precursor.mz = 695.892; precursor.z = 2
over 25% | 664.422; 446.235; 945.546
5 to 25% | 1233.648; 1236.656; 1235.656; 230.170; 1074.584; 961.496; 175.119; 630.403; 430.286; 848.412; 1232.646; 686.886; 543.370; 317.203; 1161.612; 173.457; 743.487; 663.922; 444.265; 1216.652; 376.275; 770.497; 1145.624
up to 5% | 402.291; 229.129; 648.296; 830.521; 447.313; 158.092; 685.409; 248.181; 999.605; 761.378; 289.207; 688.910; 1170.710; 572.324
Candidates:
#1 [TMT6plex]-SILSISDEAAR: very high
PTMs: a TMT 6/10/11-plex tag on the N-terminus
Molecular formula: C56[13C]4H104N15[15N]O21
Monoisotopic mass: 1389.7666 Da
Observed mass: 1389.769 Da
Residues whose order the peaks leave open: none
Matched peaks: y(1)-17 (158.092), y(1) (175.119), y(2)-17 (229.129), intact tag (230.170), a(1) (289.207), b(1) (317.203), a(2) (402.291), b(2) (430.286), y(4) (446.235), b(3) (543.370), b(4) (630.403), y(6) (648.296), p-18(2+) (686.886), b(5) (743.487), y(7) (761.378), b(6) (830.521), y(8) (848.412), b(7) (945.546), y(9) (961.496), b(8) (1074.584), b(9) (1145.624), b(10) (1216.652)

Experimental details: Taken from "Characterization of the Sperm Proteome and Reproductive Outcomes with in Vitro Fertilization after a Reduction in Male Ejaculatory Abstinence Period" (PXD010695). Source organism: Homo sapiens. The digestion used trypsin. Setup: Orbitrap Fusion, HCD.